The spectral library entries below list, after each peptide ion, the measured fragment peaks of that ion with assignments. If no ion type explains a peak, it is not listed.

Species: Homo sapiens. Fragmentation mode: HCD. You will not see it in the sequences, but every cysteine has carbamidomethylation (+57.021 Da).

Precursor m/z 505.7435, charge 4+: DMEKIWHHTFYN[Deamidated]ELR
102.055/9 [immonium E]
104.053/17 [immonium M]
110.072/62 [immonium H]
120.081/49 [immonium F]
136.076/100 [immonium Y]
159.092/19 [immonium W]
175.119/15 [y1]
275.124/16 [internal HH]
288.202/14 [y2]
324.147/28 [internal WH]
501.240/12 [precursor-18^4]
501.487/18 [precursor-17^4]
501.734/5 [precursor-17^4+i]
531.754/6 [y8-18^2]
532.274/26 [y4]
540.758/12 [y8^2]
600.281/12 [b5-17]
609.289/30 [y9^2]
695.339/27 [y5]
702.324/19 [y10^2]
842.396/14 [y6]
943.447/15 [y7]
1080.511/21 [y8]
Probability: 99%

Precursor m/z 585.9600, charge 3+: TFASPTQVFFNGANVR
120.081/100 [immonium F]
129.066/3 [internal GA]
175.119/6 [y1]
221.128/63 [a2]
249.123/12 [b2]
320.166/5 [b3]
327.165/5 [internal PTQ]
388.230/6 [y3]
459.269/9 [y4]
516.286/50 [y5]
613.303/7 [y6-17]
630.330/58 [y6]
715.341/18 [b7-18]
733.342/7 [b7]
760.378/9 [y7-17]
777.395/56 [y7]
832.416/25 [b8]
924.466/28 [y8]
Probability: 90%

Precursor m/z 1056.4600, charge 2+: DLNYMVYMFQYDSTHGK
110.072/7 [immonium H]
136.076/18 [immonium Y]
195.088/7 [internal HG]
201.123/36 [a2]
204.134/8 [y2]
228.134/6 [internal LN]
229.118/34 [b2]
250.119/19 [internal NY-28]
278.113/18 [internal NY]
295.111/13 [internal YM]
323.182/5 [y3-18]
325.150/7 [b3-18]
341.193/24 [y3]
343.161/78 [b3]
391.195/8 [internal LNY]
394.179/8 [internal YMV]
409.153/20 [internal NYM]
442.239/9 [y4]
478.229/24 [a4]
506.225/56 [b4]
508.224/7 [internal NYMV]
529.273/31 [y5]
609.269/5 [a5]
620.239/10 [b5-17]
637.264/23 [b5]
644.299/19 [y6]
719.304/13 [b6-17]
736.333/16 [b6]
807.362/30 [y7]
882.374/6 [b7-17]
899.396/7 [b7]
917.405/5 [y8-18]
918.394/12 [y8-17]
935.419/18 [y8]
1082.489/54 [y9]
1213.531/48 [y10]
1358.575/6 [y11-18]
1376.593/100 [y11]
1475.662/54 [y12]
1606.707/27 [y13]
Probability: 99%

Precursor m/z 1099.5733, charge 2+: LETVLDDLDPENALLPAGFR
173.129/5 [internal TV-28]
175.119/4 [y1]
201.124/6 [internal TV]
213.088/3 [internal DP]
243.133/11 [b2]
299.170/5 [internal NAL]
326.171/15 [b3-18]
344.181/19 [b3]
425.239/6 [b4-18]
443.250/12 [b4]
547.298/89 [y5]
660.383/14 [y6]
773.466/5 [y7]
1184.643/100 [y11]
1299.665/32 [y12]
1412.766/6 [y13]
1527.765/5 [y14]
1642.810/18 [y15]
Probability: 99%